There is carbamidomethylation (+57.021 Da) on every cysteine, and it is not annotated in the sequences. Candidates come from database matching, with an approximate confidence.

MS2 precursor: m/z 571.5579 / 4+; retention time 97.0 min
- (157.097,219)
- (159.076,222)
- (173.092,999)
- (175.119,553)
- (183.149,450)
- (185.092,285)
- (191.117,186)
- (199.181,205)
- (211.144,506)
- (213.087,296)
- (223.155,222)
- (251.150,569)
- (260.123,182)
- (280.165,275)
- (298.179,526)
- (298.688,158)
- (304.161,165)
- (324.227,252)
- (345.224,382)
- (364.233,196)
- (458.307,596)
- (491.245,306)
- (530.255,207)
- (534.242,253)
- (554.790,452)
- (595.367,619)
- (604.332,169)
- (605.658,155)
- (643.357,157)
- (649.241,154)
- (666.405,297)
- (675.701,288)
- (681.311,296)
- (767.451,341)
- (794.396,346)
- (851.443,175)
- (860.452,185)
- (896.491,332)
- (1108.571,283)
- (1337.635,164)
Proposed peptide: TASPLILHLDNPDETAHLAVR
Confidence: 99%
Alternative assignments: none
Modifications: none
Elemental formula: C100H163N29O32
Calculated monoisotopic mass: 2282.2019 Da
Matched intensity: 69%
Bond coverage: 12 of 20
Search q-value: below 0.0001
Species: Ruegeria pomeroyi
Peak annotations:
  157.10 internal-SP-CO
  159.08 internal-AS
  173.09 b2
  175.12 y1
  183.15 internal-PL-CO
  185.09 internal-SP
  211.14 internal-PL
  213.09 internal-PD
  223.16 internal-LH-CO
  251.15 internal-LH
  260.12 b3
  324.23 internal-PLI
  345.22 y3
  364.23 internal-ILH
  458.31 y4
  554.79 y10++
  595.37 y5
  666.41 y6
  767.45 y7
  794.40 y14++
  896.49 y8
  1108.57 y10
  1337.64 y12

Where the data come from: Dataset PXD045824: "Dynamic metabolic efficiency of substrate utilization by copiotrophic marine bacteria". Species in the dataset: Alteromonas macleodii and Ruegeria pomeroyi DSS-3. Recorded for this sample: strain: DSS-3; material: cells; medium: acetate. Proteolytic enzyme: trypsin. Spectra from Orbitrap Fusion.